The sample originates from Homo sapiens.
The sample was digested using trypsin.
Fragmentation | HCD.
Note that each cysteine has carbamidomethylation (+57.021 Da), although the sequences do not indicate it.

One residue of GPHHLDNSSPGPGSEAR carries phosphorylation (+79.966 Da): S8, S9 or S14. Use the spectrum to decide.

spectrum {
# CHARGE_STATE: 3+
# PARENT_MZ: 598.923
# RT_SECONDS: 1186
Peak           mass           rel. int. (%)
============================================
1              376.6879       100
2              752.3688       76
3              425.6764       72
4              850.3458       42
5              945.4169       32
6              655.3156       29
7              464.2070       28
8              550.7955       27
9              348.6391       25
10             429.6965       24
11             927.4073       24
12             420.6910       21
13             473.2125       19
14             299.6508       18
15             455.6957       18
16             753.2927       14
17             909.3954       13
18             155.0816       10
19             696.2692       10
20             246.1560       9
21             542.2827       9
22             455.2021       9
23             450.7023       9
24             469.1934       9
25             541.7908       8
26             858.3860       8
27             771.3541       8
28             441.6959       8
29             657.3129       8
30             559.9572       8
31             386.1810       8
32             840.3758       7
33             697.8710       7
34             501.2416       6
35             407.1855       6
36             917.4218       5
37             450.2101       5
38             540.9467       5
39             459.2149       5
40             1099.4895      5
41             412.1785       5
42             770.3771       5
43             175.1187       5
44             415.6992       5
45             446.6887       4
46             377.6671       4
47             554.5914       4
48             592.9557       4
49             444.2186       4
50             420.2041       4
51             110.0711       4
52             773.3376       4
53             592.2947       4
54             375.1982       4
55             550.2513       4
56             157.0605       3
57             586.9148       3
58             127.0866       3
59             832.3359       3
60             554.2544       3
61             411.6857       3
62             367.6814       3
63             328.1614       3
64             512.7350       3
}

The modification is placed on S14, which gives GPHHLDNSSPGPGS(ph)EAR. With the modification on S14 there is a fit to y8++ at 425.6764, y8+ at 850.3458 and b9+ at 945.4169; with it on S9 there is not. Agreement with y8++ at 425.6764, y8+ at 850.3458 and b9+ at 945.4169 is found for S14 but not for S8.

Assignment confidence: confident
Annotated peaks: 110.0711 = imm H, 127.0866 = a2+, 155.0816 = b2+, 175.1187 = y1+, 246.1560 = y2+, 299.6508 = y6-H3PO4++, 328.1614 = y7-H3PO4++, 348.6391 = y6++, 375.1982 = y3+, 376.6879 = y8-H3PO4++, 377.6671 = b7-NH3++, 386.1810 = b7++, 420.2041 = y9-H3PO4++, 420.6910 = b8-H2O++, 425.6764 = y8++, 429.6965 = b8++, 444.2186 = y4-H3PO4+, 464.2070 = b9-H2O++, 469.1934 = y9++, 473.2125 = b9++, 501.2416 = y5-H3PO4+, 512.7350 = b10-H2O++, 542.2827 = b5+, 550.2513 = b11++, 655.3156 = y7-H3PO4+, 657.3129 = b6+, 696.2692 = y6+, 752.3688 = y8-H3PO4+, 753.2927 = y7+, 771.3541 = b7+, 832.3359 = y8-H2O+, 840.3758 = b8-H2O+, 850.3458 = y8+, 858.3860 = b8+, 917.4218 = a9+, 927.4073 = b9-H2O+, 945.4169 = b9+, 1099.4895 = b11+